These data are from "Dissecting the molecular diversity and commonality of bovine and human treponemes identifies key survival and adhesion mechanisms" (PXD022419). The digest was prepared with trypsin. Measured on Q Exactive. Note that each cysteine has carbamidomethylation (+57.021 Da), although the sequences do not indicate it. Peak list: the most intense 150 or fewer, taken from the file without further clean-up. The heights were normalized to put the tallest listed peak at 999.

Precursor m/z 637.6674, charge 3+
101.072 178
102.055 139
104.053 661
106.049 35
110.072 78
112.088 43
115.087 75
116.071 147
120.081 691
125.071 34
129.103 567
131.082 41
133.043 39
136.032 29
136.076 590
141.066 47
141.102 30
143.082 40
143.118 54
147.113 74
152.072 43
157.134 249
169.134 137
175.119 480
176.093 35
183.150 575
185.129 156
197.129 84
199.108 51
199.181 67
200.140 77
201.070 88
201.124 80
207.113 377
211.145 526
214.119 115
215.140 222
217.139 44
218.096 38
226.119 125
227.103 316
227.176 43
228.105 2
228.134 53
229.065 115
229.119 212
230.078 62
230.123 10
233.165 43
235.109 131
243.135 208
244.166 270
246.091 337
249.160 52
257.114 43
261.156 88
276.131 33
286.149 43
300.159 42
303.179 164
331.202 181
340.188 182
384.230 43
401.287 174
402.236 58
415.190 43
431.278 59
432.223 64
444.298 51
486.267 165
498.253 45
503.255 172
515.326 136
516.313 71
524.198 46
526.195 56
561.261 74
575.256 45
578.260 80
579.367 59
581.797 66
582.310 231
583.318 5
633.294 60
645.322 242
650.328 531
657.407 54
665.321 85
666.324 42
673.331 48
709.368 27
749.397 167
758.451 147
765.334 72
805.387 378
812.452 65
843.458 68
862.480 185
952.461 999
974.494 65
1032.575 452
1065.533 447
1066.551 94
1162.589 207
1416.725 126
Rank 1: MNINDYKGILVFAEQR
Probability: 99%
Alternative assignments: none
Chemical formula: C85H135N23O25S
Monoisotopic mass: 1909.9720 Da
Error: +4.4 ppm
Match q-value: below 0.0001
Source protein: Electron transfer flavoprotein subunit alpha (etfA, A0A0B7GWC8)
Neutral mass: 1909.980 Da
Assignments:
- 101.072: Imm-Q
- 102.055: Imm-E
- 104.053: Imm-M
- 112.088: Imm-R-NH3
- 120.081: Imm-F
- 136.076: Imm-Y
- 175.119: y1
- 218.096: a2
- 229.065: b2-NH3
- 246.091: b2
- 286.149: y2-NH3
- 303.179: y2
- 415.190: y3-NH3
- 432.223: y3
- 503.255: y4
- 581.797: b10++
- 633.294: y5-NH3
- 650.328: y5
- 749.397: y6
- 862.480: y7
- 1032.575: y9
- 1162.589: b10
Likely co-fragmented peptide: LPLFCEDLIR/2 at m/z 638.34, with b2 211.145, y3 401.287, y4 516.313, y6 805.387, y7 952.461